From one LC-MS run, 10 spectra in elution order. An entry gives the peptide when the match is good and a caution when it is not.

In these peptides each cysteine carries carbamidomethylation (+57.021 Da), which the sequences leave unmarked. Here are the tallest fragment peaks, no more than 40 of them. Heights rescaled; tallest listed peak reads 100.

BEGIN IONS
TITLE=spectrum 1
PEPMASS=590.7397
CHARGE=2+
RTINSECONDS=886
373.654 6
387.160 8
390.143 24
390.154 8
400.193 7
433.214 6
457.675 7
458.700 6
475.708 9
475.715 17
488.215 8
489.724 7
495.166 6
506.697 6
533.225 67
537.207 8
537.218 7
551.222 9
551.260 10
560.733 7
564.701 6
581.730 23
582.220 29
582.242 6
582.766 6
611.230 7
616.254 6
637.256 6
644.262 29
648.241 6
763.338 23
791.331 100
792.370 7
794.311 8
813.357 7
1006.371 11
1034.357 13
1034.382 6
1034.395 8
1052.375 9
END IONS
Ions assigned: b6 at 791.331 | y7^2 at 533.225 | b5 at 644.262 | precursor-NH3^2 at 582.220 | y2 at 390.143 | precursor-H2O^2 at 581.730 | a6 at 763.338 | b7 at 1034.357 | a7 at 1006.371 | y6^2 at 475.708 | y3 at 537.207 | y5 at 794.311 | b3 at 387.160 | y4-NH3 at 648.241
Leading candidate: DDREQFY(ph)K
Estimated confidence: confident
Order not shown by the fragments: E4-Q5

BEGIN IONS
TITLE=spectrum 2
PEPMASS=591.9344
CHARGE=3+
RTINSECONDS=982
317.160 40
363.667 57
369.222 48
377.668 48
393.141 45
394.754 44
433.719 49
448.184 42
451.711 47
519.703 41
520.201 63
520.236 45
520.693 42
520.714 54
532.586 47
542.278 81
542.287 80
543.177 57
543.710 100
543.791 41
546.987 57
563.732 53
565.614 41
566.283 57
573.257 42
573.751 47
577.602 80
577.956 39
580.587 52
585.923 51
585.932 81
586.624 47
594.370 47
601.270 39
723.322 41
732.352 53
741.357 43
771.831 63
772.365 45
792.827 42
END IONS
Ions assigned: y5-H2O at 542.278 | precursor-H2O^3 at 585.932 | b13^2 at 771.831 | b8-H2O^2 at 433.719 | b7-NH3^2 at 377.668 | b5 at 573.257 | y10^2 at 601.270
Leading candidate: RTEEGPTLSY(ph)GRDGR
Estimated confidence: tentative

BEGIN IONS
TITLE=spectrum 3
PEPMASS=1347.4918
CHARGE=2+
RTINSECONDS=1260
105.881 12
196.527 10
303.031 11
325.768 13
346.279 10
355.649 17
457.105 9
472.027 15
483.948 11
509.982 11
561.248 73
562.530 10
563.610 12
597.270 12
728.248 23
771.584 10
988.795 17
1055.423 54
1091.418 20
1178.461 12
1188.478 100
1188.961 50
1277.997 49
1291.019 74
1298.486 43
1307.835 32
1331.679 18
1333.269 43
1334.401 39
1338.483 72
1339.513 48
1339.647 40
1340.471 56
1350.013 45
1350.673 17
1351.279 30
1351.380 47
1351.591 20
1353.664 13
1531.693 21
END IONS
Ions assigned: b6 at 561.248 | precursor-H2O^2 at 1338.483 | precursor-H3PO4^2 at 1298.486 | b7 at 728.248 | y9 at 1091.418 | y10 at 1178.461
Leading candidate: VSTGDTS(ph)PCGTEEDSSPAS(ph)PMHER
Estimated confidence: doubtful
Could also be: VS(ph)TGDTSPCGTEEDSSPAS(ph)PMHER, doubtful; VSTGDTSPCGTEEDS(ph)SPAS(ph)PMHER, doubtful; VSTGDTS(ph)PCGTEEDSS(ph)PASPMHER, doubtful
The doubt is over which residue is modified.

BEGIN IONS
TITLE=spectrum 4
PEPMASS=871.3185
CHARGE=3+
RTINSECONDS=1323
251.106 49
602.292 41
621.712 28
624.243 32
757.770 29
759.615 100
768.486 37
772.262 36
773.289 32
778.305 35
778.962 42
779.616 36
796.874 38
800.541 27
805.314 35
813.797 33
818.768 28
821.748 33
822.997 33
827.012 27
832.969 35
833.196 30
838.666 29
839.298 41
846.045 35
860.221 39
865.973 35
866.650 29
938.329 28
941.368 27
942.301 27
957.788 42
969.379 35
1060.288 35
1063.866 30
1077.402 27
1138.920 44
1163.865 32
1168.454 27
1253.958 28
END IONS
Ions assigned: y20^3 at 759.615 | a2 at 251.106 | y20^2 at 1138.920 | y22^3 at 832.969 | precursor-H3PO4^3 at 838.666 | y8 at 941.368
Leading candidate: DYGPGSY(ph)GGMDRDYGHGSY(ph)GGQR
Estimated confidence: doubtful
Could also be: DYGPGSY(ph)GGMDRDYGHGS(ph)YGGQR, doubtful; DYGPGSYGGMDRDY(ph)GHGSY(ph)GGQR, doubtful; DYGPGSYGGMDRDY(ph)GHGS(ph)YGGQR, doubtful
The doubt is over which residue is modified.

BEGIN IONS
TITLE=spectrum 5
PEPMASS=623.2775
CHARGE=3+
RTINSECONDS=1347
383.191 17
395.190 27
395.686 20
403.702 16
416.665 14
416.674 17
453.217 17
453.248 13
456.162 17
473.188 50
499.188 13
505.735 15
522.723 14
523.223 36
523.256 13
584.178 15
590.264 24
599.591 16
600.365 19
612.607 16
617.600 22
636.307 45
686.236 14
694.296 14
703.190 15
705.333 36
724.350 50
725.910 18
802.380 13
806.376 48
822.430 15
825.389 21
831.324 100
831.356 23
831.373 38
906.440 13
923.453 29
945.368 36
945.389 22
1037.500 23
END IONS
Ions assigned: y6 at 831.324 | y7^2 at 473.188 | b9-H2O at 806.376 | b7 at 636.307 | y7 at 945.368 | b6 at 523.223 | b8-H2O at 705.333 | b10 at 923.453 | b11 at 1037.500 | precursor-NH3^3 at 617.600 | y8^2 at 522.723
Leading candidate: HGAGAEISTVNPEQY(ph)SK
Estimated confidence: fairly confident
Order not shown by the fragments: H1-E6, S8-T9, P12-K17

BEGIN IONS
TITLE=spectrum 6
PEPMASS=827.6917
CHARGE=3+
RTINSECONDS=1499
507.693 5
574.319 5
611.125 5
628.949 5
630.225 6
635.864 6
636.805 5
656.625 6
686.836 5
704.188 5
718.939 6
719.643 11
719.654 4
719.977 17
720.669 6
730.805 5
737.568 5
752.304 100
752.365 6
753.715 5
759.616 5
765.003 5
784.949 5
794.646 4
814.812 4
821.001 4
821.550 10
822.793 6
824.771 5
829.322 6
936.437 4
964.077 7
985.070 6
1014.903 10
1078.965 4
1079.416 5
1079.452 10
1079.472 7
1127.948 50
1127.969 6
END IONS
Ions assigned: y19^3 at 752.304 | y19^2 at 1127.948 | y17^2 at 1014.903 | y19-H3PO4^2 13C at 1079.472 | y18^2 at 1079.416 | y19-H3PO4^2 at 1078.965
Leading candidate: LLPEGEETLESDDEKDEHTS(ph)K
Estimated confidence: doubtful
Could also be: LLPEGEETLES(ph)DDEKDEHTSK, doubtful; LLPEGEETLESDDEKDEHT(ph)SK, doubtful
The doubt is over which residue is modified.

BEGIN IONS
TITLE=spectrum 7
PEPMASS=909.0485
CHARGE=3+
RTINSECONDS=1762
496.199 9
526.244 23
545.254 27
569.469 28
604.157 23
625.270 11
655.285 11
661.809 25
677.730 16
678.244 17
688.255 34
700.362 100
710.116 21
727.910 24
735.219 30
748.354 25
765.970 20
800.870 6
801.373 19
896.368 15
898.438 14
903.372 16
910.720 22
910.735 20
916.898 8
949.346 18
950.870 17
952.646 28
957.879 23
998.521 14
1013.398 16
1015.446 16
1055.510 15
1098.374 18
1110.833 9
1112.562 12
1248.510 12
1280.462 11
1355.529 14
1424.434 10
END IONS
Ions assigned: y6 at 700.362 | internal PEEIG at 526.244 | b17^2 at 949.346 | b12^2 at 677.730 | b18^2 at 1013.398 | precursor-NH3^3 at 903.372 | y9 at 998.521 | y10 at 1112.562 | y22^2 at 1248.510
Leading candidate: DNQHQGSY(ph)SEGAQMNGIQPEEIGR
Estimated confidence: leaning
Could also be: DNQHQGS(ph)YSEGAQMNGIQPEEIGR, doubtful
The doubt is over which residue is modified.

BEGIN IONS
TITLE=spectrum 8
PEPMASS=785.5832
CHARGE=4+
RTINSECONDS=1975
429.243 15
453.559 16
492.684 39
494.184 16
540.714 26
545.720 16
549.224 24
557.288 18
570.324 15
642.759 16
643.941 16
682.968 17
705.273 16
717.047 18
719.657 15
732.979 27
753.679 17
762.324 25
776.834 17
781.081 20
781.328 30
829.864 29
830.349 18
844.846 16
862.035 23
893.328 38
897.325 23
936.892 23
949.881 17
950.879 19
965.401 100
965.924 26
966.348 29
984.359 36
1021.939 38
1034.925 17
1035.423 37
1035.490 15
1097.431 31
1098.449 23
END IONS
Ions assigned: y17^2 at 965.401 | b8^2 at 492.684 | y18^2 at 1021.939 | b8 at 984.359 | b9 at 1097.431 | precursor-NH3^4 at 781.328 | b8-H2O at 966.348 | b9-NH3^2 at 540.714 | b9^2 at 549.224 | b7 at 897.325 | y16^2 at 936.892 | precursor-H2O^4 at 781.081 | y17^3 at 643.941
Leading candidate: KDS(ph)EEEVSLLGSQDIEEGNHQVEDGCR
Estimated confidence: tentative

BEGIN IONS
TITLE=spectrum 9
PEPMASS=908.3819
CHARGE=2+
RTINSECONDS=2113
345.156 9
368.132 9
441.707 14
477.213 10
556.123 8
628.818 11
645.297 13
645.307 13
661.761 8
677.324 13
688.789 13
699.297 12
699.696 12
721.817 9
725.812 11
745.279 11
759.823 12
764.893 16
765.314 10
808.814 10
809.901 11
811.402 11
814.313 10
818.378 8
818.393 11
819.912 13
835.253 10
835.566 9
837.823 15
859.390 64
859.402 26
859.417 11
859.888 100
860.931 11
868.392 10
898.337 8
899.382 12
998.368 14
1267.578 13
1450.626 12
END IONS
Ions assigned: precursor-H3PO4^2 13C at 859.888 | precursor-H3PO4^2 at 859.390 | y8 at 998.368 | y6 at 645.297 | precursor-H2O^2 at 899.382 | y14-H3PO4^2 at 759.823 | y14^2 at 808.814 | y4 at 477.213 | b12-NH3^2 at 661.761 | b8 at 818.378
Leading candidate: KAS(ph)PPSGLWS(ph)PAYASH
Estimated confidence: tentative
Could also be: KASPPS(ph)GLWS(ph)PAYASH, doubtful
The doubt is over which residue is modified.

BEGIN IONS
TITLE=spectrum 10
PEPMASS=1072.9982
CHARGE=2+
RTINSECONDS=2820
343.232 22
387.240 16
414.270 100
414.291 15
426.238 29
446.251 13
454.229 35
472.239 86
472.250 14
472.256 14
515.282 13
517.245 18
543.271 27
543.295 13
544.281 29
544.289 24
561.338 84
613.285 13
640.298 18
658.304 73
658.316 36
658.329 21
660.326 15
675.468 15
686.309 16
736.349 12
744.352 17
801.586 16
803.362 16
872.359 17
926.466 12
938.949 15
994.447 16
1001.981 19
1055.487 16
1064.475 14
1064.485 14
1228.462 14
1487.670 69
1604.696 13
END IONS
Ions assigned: y4 at 414.270 | b5 at 472.239 | y5 at 561.338 | b7 at 658.304 | y12 at 1487.670 | b5-H2O at 454.229 | b6 at 543.271 | b7-H2O at 640.298 | y12^2 at 744.352 | internal NLFP at 472.256 | precursor-NH3^2 at 1064.475 | b11 at 1228.462 | a6 at 515.282
Leading candidate: AAESLADPTEY(ph)ENLFPGLK
Estimated confidence: fairly confident
Order not shown by the fragments: A1-L5, P8-Y11, E12-L14, P16-K19

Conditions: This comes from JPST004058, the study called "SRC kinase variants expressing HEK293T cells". The sample originates from Homo sapiens. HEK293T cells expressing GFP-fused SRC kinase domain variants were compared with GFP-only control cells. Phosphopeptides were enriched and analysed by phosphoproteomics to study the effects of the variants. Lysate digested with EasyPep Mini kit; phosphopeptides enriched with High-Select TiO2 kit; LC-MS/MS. Experimental condition: strain: HEK293T; material: cell lysate; extract: TiO2 phosphopeptide enrichment. The peptides come from proteins digested with trypsin.